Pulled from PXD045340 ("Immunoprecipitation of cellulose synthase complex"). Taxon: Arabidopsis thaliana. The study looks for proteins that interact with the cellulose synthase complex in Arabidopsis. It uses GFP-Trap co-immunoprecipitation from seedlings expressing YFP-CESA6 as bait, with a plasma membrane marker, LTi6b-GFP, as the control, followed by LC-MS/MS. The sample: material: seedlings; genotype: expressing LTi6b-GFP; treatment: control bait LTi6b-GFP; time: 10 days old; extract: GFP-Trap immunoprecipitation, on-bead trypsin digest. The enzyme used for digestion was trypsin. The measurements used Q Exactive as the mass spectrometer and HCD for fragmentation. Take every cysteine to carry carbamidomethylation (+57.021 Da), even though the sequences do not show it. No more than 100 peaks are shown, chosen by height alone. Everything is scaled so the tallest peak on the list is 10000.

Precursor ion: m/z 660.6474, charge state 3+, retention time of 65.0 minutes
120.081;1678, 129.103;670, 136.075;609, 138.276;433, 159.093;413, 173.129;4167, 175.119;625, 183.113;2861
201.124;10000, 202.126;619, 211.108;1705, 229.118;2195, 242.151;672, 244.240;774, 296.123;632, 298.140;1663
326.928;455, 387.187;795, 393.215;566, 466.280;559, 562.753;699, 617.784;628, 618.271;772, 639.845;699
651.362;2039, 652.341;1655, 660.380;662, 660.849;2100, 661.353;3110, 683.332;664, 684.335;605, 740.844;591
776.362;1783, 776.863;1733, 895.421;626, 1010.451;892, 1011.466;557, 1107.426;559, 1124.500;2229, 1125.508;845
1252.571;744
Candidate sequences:
  EVSLADLQNDEDNAYRK - 99%
Formula: C82H130N24O33
Calculated monoisotopic mass: 1978.9232 Da
Intensity explained: 60%
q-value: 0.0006
Protein match: Small ribosomal subunit protein eS1y (RPS3AB, Q42262)
Residues: 67-83
Species: Arabidopsis thaliana
Measured neutral mass: 1978.920 Da
Cleavage: one end was not made by the enzyme
Order taken from the database: E1-V2, S3-L4, E11-D12, N13-A14, Y15-K17
What each peak is:
| m/z | ion |
|---|---|
| 201.12 | a2+ |
| 1124.50 | y9+ |
| 229.12 | b2+ |
| 651.36 | y5+ |
| 776.36 | y13++ |
| 776.86 | y13++ 13C |
| 211.11 | b2-H2O+ |
| 298.14 | b3-H2O+ |
| 1010.45 | y8+ |
| 1125.51 | y9+ 13C |
| 387.19 | int(SLAD) |
| 618.27 | y10-NH3++ |
| 1252.57 | y10+ |
| 562.75 | y9++ |
| 242.15 | int(LQ) |
| 129.10 | y1-H2O+ |
| 683.33 | y11++ |
| 617.78 | y10-H2O++ |
| 895.42 | y7+ |
| 202.13 | a2+ 13C |
| 136.08 | imm. Y |
| 740.84 | y12++ |
| 466.28 | y3+ |